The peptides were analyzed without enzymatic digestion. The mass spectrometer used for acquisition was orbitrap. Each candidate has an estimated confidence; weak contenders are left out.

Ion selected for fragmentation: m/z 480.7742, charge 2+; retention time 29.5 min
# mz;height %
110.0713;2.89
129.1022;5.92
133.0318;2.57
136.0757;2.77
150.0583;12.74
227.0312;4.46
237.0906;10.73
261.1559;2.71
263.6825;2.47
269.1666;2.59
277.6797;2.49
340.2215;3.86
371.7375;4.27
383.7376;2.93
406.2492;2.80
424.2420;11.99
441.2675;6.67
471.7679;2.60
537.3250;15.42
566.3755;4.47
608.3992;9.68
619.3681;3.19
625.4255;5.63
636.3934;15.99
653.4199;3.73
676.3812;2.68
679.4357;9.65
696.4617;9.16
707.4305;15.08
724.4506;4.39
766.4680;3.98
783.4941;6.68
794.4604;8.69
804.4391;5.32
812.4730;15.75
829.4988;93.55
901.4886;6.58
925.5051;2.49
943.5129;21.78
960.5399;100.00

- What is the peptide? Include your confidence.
  RQRLVASM, probability 99%

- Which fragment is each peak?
  960.5399	p
636.3934	b5-NH3
537.3250	b4-NH3
707.4305	b6-NH3
150.0583	y1
424.2420	b3-NH3
237.0906	y2
696.4617	a6
794.4604	b7-NH3
441.2675	b3
625.4255	a5
804.4391	y7
724.4506	b6
653.4199	b5
406.2492	b7^2+
676.3812	y6
471.7679	p-H2O^2+
269.1666	b4-NH3^2+
277.6797	b4^2+